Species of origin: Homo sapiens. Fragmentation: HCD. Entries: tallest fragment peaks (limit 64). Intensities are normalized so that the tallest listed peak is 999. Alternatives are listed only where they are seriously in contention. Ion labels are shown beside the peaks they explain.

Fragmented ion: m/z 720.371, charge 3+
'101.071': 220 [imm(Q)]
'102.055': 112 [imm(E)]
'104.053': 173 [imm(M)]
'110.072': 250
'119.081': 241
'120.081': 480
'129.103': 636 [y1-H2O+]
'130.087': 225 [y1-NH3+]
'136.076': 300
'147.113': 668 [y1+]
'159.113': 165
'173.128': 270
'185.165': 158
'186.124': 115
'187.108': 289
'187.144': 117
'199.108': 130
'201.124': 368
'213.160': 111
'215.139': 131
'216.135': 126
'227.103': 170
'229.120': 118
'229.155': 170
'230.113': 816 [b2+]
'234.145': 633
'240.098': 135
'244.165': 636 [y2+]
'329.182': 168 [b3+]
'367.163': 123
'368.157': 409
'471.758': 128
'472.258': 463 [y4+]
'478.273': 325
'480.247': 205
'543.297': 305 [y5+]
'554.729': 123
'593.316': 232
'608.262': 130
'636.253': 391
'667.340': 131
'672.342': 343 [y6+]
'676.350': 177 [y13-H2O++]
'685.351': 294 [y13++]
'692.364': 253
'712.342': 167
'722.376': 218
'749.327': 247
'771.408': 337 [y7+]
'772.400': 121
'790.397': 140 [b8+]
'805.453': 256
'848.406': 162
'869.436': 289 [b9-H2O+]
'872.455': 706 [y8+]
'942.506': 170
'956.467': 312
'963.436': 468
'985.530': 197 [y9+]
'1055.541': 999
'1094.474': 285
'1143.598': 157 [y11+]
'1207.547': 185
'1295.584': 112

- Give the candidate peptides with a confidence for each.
  TQVSSSLSPEGTLTVEAPMPK (prob. 99%)

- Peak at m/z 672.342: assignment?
  m/z 672.342 = y6+; the last 6 residues (EAPMPK), charge 1+.